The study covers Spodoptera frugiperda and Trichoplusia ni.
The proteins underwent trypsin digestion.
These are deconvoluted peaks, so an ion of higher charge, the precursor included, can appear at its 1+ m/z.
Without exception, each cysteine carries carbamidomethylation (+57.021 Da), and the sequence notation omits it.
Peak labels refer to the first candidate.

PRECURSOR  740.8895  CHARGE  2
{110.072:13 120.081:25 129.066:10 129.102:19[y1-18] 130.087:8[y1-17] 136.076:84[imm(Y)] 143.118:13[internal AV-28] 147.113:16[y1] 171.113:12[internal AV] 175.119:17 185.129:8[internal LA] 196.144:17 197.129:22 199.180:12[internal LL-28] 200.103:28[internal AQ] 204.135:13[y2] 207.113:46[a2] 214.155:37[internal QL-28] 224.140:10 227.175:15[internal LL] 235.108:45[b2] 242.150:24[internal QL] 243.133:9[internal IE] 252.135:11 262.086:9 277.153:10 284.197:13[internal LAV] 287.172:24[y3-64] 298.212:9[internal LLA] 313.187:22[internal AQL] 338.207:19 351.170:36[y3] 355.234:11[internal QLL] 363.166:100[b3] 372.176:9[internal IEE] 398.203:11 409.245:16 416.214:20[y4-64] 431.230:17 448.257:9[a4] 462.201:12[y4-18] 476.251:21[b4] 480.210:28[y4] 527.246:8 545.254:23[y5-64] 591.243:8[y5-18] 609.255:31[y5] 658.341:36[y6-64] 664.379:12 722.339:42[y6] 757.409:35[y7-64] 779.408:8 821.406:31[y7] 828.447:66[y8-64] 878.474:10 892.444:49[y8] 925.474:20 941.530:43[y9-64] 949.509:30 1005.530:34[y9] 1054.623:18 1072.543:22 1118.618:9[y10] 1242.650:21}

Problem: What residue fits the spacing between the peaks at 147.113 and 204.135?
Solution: Subtraction gives 57.022, which matches the residue mass of glycine (G) (57.021).

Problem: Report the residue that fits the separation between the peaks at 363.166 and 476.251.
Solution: Between the peaks lies a gap of 113.085, matching leucine or isoleucine (L/I), for which the residue mass is 113.084.

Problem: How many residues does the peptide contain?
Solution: It contains 13 residues.

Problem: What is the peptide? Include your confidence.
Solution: YAQLLAVIEEM[+15.9949]GK
Reliability: confident

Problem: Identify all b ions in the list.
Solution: b2, b3 and b4.

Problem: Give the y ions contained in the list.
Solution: y1, y2, y3, y4, y5, y6, y7, y8, y9 and y10.

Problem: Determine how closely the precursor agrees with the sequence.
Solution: Compared with the calculated m/z (740.8894), the error amounts to +0.1 ppm.